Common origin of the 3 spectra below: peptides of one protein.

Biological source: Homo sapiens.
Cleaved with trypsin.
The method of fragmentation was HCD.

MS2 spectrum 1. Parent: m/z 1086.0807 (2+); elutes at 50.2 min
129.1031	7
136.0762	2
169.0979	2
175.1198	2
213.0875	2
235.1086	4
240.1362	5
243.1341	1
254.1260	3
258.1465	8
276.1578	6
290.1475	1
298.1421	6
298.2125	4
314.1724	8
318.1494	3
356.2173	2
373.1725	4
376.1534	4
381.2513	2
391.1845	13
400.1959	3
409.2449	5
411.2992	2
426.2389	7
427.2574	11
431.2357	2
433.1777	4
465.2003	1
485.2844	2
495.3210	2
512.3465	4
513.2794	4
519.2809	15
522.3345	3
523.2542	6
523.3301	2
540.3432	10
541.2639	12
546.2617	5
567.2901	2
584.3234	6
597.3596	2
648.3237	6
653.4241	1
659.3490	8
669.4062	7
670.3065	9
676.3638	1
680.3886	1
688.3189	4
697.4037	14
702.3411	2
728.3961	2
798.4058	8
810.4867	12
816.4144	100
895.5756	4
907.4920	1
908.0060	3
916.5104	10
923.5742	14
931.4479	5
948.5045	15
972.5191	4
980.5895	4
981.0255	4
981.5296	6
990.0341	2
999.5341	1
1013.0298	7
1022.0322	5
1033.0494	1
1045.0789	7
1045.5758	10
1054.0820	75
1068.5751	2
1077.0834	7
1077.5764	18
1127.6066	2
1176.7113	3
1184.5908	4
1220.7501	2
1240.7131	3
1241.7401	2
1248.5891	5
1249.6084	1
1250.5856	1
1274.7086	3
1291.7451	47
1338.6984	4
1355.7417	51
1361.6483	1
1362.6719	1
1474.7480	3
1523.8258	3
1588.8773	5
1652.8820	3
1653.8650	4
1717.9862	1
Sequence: NRELAILLGM[Oxidation]LDPAEKDEK
Estimated confidence: 0.99
Fragment matches: y1-18 (129.1031), int. PA (169.0979), int. DP (213.0875), int. EL (243.1341), b2-17 (254.1260), y2-18 (258.1465), y2 (276.1578), int. PAE (298.1421), int. LAI (298.2125), int. ELA (314.1724), int. LGM[Oxidation] (318.1494), y3-18 (373.1725), int. M[Oxidation]LD (376.1534), y3 (391.1845), b3 (400.1959), int. LAIL (411.2992), int. PAEK (426.2389), int. ELAI (427.2574), int. LLGM[Oxidation] (431.2357), int. GM[Oxidation]LD (433.1777), a4 (485.2844), b4 (513.2794), y4 (519.2809), int. PAEKD (541.2639), b5-17 (567.2901), b5 (584.3234), y5 (648.3237), a6 (669.4062), int. PAEKDE (670.3065), b6-17 (680.3886), b6 (697.4037), y6-17 (702.3411), y7-18 (798.4058), b7 (810.4867), y7 (816.4144), a8 (895.5756), b8 (923.5742), y8 (931.4479), b17^2 (948.5045), b9 (980.5895), b18^2 (1013.0298), p-64^2 (1054.0820), p-18^2 (1077.0834), p-17^2 (1077.5764), b11-64 (1176.7113), y11-64 (1184.5908), b11 (1240.7131), y11 (1248.5891), b12-64 (1291.7451), b12-17 (1338.6984), b12 (1355.7417), y12 (1361.6483), y13 (1474.7480), b14 (1523.8258), b15-64 (1588.8773), b15 (1652.8820)

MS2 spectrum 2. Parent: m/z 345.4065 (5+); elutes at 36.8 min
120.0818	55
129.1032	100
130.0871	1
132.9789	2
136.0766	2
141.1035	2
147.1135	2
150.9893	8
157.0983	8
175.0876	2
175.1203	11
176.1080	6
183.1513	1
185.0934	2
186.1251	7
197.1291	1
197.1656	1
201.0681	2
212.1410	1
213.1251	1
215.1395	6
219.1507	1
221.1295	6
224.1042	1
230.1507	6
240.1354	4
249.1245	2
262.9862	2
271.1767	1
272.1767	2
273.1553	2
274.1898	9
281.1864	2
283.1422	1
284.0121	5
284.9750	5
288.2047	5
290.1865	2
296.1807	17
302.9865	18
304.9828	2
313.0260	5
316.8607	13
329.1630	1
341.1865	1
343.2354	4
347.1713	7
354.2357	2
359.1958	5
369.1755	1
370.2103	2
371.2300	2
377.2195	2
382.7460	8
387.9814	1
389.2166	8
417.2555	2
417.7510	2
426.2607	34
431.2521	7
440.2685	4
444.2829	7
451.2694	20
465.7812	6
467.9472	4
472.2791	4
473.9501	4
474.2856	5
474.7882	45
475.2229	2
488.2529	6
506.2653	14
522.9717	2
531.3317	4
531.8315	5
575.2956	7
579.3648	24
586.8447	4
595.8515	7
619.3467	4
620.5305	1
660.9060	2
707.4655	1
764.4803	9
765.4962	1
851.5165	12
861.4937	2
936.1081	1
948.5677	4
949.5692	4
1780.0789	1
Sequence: GVFTKELPSGKKYLR
Estimated confidence: 0.99
Fragment matches: Imm-F (120.0818), a2 (129.1032), Imm-Y (136.0766), b2 (157.0983), y1 (175.1203), int. PS (185.0934), int. GK (186.1251), int. TK-18 (212.1410), int. FT-28 (221.1295), int. TK (230.1507), int. FT (249.1245), y2-17 (271.1767), int. SGK (273.1553), y2 (288.2047), y4^2 (290.1865), y8^3 (316.8607), int. TKE-18 (341.1865), y5^2 (354.2357), int. TKE (359.1958), int. PSGK (370.2103), int. KEL (371.2300), int. FTK (377.2195), y6^2 (382.7460), y7-18^2 (417.2555), y7-17^2 (417.7510), y7^2 (426.2607), y11^3 (440.2685), y3 (451.2694), y8-18^2 (465.7812), int. TKEL (472.2791), y12^3 (473.9501), y12^3 isotope (474.2856), y8^2 (474.7882), int. FTKE (506.2653), y13^3 (522.9717), y9^2 (531.3317), y4 (579.3648), y10-18^2 (586.8447), y10^2 (595.8515), y5 (707.4655), y6 (764.4803), y7 (851.5165), y8 (948.5677), y8 isotope (949.5692)

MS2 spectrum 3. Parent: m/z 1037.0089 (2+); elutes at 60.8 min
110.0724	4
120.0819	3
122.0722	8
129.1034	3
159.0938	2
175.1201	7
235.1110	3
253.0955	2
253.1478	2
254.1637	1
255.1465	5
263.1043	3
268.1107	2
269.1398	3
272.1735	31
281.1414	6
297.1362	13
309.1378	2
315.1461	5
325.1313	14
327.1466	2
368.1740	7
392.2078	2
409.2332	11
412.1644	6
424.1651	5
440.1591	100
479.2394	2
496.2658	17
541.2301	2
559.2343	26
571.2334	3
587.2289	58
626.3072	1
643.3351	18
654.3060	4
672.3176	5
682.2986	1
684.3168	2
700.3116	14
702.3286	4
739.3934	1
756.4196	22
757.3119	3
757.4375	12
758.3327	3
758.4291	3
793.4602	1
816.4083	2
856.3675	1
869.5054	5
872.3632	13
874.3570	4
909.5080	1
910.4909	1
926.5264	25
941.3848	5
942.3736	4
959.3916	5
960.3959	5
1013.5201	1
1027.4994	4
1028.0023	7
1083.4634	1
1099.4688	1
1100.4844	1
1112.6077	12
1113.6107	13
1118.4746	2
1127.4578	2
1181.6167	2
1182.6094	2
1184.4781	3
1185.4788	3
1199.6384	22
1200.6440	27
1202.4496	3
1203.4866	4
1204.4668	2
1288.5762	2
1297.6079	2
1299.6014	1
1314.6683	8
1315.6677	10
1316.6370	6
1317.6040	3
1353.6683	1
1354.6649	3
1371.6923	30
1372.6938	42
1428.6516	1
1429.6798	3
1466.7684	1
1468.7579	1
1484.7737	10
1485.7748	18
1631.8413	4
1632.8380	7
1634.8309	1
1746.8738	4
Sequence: [Acetyl]-FHDFLGDSWGILFSHPR
Estimated confidence: 0.99
Fragment matches: Imm-H (110.0724), Imm-F (120.0819), Imm-W (159.0938), y1 (175.1201), y2-18 (254.1637), y2-17 (255.1465), y2 (272.1735), b2-18 (309.1378), b2 (327.1466), y3-17 (392.2078), y3 (409.2332), b3-18 (424.1651), y4-17 (479.2394), y4 (496.2658), b4-18 (571.2334), y5-17 (626.3072), y5 (643.3351), b5-18 (684.3168), b5 (702.3286), y6-17 (739.3934), y6 (756.4196), b7-18 (856.3675), y7 (869.5054), y8-17 (909.5080), y8 (926.5264), p-18^2 (1028.0023), y9 (1112.6077), y9 isotope (1113.6107), y10-17 (1182.6094), y10 (1199.6384), y10 isotope (1200.6440), y11 (1314.6683), y11 isotope (1315.6677), b11 (1317.6040), y12-18 (1353.6683), y12-17 (1354.6649), y12 (1371.6923), y12 isotope (1372.6938), y13-18 (1466.7684), y13 (1484.7737), y13 isotope (1485.7748), y14 (1631.8413), y14 isotope (1632.8380), y15 (1746.8738)

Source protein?
Peroxiredoxin-6 (PRDX6, P30041).

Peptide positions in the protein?
FHDFLGDSWGILFSHPR (25-41), NRELAILLGMLDPAEKDEK (107-125), GVFTKELPSGKKYLR (205-219).

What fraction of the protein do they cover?
They account for 51 of the protein's 224 residues (23%).